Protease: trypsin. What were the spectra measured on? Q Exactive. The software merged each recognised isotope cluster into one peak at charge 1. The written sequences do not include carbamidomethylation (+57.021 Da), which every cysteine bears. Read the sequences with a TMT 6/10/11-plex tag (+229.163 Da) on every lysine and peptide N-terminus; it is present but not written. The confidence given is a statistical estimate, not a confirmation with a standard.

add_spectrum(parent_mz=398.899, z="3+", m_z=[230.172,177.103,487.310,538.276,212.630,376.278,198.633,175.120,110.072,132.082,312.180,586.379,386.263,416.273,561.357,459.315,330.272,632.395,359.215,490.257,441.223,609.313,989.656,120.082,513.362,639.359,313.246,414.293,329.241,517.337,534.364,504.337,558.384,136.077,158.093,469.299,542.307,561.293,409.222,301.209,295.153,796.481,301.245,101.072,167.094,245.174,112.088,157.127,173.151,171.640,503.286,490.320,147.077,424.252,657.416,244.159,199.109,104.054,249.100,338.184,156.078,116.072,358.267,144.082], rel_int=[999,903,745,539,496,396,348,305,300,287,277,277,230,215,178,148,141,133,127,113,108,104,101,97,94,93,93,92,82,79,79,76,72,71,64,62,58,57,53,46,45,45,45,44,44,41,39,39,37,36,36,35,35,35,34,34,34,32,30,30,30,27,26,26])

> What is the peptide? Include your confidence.
1. VSAVAPEHR | secure, 99%

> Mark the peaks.
110.072 -> immonium H, 112.088 -> immonium R-NH3, 158.093 -> y(1)-NH3+, 175.120 -> y(1)+, 230.172 -> tag ion, 295.153 -> y(2)-NH3+, 301.245 -> a(1)+, 312.180 -> y(2)+, 329.241 -> b(1)+, 416.273 -> b(2)+, 441.223 -> y(3)+, 459.315 -> a(3)+, 469.299 -> b(3)-H2O+, 487.310 -> b(3)+, 538.276 -> y(4)+, 558.384 -> a(4)+, 586.379 -> b(4)+, 609.313 -> y(5)+, 657.416 -> b(5)+

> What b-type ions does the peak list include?
b1, b2, b3, b4 and b5.

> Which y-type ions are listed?
y1, y2, y3, y4 and y5.